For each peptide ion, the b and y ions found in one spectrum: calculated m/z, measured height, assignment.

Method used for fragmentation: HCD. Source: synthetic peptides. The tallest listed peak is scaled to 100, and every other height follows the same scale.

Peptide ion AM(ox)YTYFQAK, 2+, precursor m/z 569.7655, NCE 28
[147.113, 4] y1 | [218.150, 7] y2 | [219.080, 29] b2 | [346.208, 7] y3 | [382.143, 5] b3 | [483.191, 2] b4 | [493.277, 12] y4 | [534.247, 5] y8²⁺ | [656.340, 19] y5 | [757.388, 34] y6 |
[920.451, 100] y7

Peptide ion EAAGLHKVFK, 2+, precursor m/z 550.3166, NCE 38
[147.113, 100] y1 | [201.087, 73] b2 | [272.124, 6] b3 | [294.181, 100] y2 | [329.146, 11] b4 | [329.705, 30] y5²⁺ | [386.247, 9] y6²⁺ | [393.250, 44] y3 | [414.758, 30] y7²⁺ | [442.230, 4] b5 |
[450.277, 32] y8²⁺ | [477.264, 3] b9²⁺ | [485.795, 15] y9²⁺ | [521.345, 52] y4 | [579.289, 15] b6 | [658.404, 54] y5 | [707.383, 18] b7 | [806.452, 10] b8 | [828.509, 27] y7 | [899.546, 25] y8 |
[953.520, 5] b9 | [970.583, 5] y9

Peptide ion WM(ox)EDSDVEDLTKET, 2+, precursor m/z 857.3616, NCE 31
[120.066, 15] y1 | [249.108, 8] y2 | [334.122, 100] b2 | [377.203, 88] y3 | [463.165, 18] b3 | [478.251, 55] y4 | [578.192, 15] b4 | [591.335, 33] y5 | [706.362, 35] y6 | [780.250, 17] b6 |
[797.833, 11] b13²⁺ | [835.404, 47] y7 | [879.319, 15] b7 | [934.473, 29] y8 | [1008.362, 8] b8 | [1049.500, 20] y9 | [1123.388, 20] b9 | [1136.532, 38] y10 | [1251.559, 35] y11 | [1380.601, 71] y12 |
[1527.637, 18] y13